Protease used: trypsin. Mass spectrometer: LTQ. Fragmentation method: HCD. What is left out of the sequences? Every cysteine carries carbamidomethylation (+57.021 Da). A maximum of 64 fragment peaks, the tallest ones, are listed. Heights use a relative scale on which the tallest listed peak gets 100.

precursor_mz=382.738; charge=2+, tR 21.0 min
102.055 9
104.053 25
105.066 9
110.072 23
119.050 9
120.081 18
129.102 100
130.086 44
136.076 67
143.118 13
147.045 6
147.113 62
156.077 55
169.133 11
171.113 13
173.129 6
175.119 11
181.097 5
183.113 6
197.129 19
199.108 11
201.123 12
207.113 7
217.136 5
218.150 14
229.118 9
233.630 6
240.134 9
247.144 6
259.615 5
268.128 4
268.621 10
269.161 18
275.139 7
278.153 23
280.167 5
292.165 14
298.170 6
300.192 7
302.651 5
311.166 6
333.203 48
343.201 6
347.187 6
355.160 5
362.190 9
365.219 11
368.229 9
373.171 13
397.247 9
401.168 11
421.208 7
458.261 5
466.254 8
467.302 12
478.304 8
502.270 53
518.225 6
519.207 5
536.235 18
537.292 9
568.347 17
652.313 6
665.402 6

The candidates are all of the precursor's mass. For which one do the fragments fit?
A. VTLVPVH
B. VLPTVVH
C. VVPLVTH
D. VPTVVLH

The answer is VPTVVLH, option D.

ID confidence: near certain, 99%
Ions assigned: imm(H) (110.072); y1 (156.077); a2 (169.133); b2 (197.129); y2 (269.161); b3-H2O (280.167); TVV internal (300.192); y6^2+ (333.203); y3 (368.229); b4 (397.247); y4 (467.302); b5-H2O (478.304); y5 (568.347); y6 (665.402)